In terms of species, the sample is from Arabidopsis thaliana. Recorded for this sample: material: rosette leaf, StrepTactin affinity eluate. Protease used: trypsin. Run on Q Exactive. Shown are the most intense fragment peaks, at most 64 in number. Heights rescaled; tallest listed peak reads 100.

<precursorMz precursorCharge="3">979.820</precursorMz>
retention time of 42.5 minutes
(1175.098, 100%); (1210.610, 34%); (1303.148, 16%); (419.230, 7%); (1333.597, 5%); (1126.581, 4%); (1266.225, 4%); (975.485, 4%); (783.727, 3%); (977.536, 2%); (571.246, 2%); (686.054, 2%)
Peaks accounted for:
| m/z | ion |
|---|---|
| 419.230 | y6²⁺ |
| 1126.581 | y19²⁺ |
| 1175.098 | y20²⁺ |
| 1210.610 | y21²⁺ |
| 1303.148 | y23²⁺ |
| 571.246 | b7-H2O |
Peptide call: GSSTGQAPGEDSEVILYPQAIFRDPFR
How sure: 60%